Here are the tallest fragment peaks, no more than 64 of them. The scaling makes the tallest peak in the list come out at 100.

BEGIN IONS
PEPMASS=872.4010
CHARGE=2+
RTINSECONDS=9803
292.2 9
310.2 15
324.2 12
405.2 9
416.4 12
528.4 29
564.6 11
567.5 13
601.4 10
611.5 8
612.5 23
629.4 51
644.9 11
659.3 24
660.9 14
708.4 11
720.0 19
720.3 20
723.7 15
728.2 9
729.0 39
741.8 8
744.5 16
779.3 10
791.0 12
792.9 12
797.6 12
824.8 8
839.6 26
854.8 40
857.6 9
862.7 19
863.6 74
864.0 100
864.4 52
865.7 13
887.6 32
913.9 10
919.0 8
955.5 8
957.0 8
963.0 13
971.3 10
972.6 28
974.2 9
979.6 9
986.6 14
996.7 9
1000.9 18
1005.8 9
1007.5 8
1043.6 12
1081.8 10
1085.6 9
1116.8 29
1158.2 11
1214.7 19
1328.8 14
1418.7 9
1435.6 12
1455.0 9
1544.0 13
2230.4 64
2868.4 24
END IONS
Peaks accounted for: 310.2 = y2 +YK, 528.4 = y4 +AF, 659.3 = y5 +M, 887.6 = y7 +DI, 1000.9 = y8 +L, 1214.7 = y10 +VD, 1328.8 = y11 +N, 729.0 = y12++ +Q, 416.4 = b3 +WTQ, 629.4 = b5 +NV, 744.5 = b6 +D, 857.6 = b7 +L, 972.6 = b8 +D, 1085.6 = b9 +I, 292.2 = y2-H2O, 720.0 = y12-H2O++, 611.5 = b5-H2O, 612.5 = b5-NH3, 839.6 = b7-H2O, 955.5 = b8-NH3, 601.4 = a5, 863.6 = precursor-H2O++
Putative IDs:
* WTQNVDLDIMAFYK [near certain, 99%]
Calculated monoisotopic mass: 1742.8338 Da; Mass error: -26.6 ppm; Matched intensity: 41%; Cleavages seen: 10 of 13; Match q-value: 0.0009

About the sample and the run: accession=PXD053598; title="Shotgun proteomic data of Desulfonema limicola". Organism: Desulfonema limicola str. Jadebusen. Cell pellets lysed in urea/thiourea buffer, reduced, alkylated, trypsin in-solution digest; 1 µg peptides on nanoRSLC trap plus 25 cm C18 column, 240-min gradient, captive spray ESI positive, amaZon speed ETD ion trap, top-20 MS/MS. Sample details: strain: Jadebusen; material: cells; extract: whole-cell urea/thiourea lysate, tryptic in-solution digest (shotgun). The protease here was trypsin. The peptides were measured on Bruker Daltonics amaZon series. Low-resolution MS/MS; allow 0.5 m/z on fragment masses.